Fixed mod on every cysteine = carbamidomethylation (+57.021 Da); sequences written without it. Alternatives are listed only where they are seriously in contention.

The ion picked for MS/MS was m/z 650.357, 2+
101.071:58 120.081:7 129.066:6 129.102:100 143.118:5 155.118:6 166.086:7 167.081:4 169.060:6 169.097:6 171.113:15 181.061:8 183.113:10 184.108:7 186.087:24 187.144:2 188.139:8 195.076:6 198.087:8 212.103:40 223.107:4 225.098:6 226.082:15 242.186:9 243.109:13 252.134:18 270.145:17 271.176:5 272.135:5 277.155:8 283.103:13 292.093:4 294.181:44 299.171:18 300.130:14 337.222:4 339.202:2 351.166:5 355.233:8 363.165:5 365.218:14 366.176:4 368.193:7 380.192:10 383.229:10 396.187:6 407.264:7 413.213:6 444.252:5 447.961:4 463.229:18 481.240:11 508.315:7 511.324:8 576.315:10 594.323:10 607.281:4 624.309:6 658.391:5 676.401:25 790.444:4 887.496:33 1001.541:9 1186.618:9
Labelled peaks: 101.071 [Imm-Q]; 120.081 [Imm-F]; 143.118 [a2]; 166.086 [y1]; 171.113 [b2]; 252.134 [internal-PAT-H2O]; 270.145 [internal-PAT]; 271.176 [a3]; 277.155 [y2-NH3]; 294.181 [y2]; 299.171 [b3]; 300.130 [internal-GQN]; 380.192 [internal-PNPA]; 383.229 [internal-PATI]; 396.187 [b4-NH3]; 407.264 [y3]; 413.213 [b4]; 444.252 [y8++]; 481.240 [internal-PNPAT]; 508.315 [y4]; 511.324 [internal-PATIK]; 594.323 [internal-PNPATI]; 607.281 [b6-NH3]; 624.309 [b6]; 658.391 [y6-H2O]; 676.401 [y6]; 790.444 [y7]; 887.496 [y8]; 1001.541 [y9]; 1186.618 [y11]
Leading candidate: IGQNPNPATIKF
Assignment confidence: 0.99
Modifications: none
Molecular formula: C59H94N16O17
Share of listed intensity explained: 50%
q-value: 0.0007
Precursor neutral mass: 1298.699 Da
Peptide ends: one end was not made by the enzyme

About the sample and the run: The sample originates from Synechococcus elongatus PCC 7942 = FACHB-805. The sample: strain: PCC 7942; material: isolated thylakoid membranes; genotype: wild type; medium: BG11; treatment: growth light (40 µmol photons m-2 s-1); time: 14 days. Digested with trypsin. The mass spectrometer used for acquisition was Q Exactive.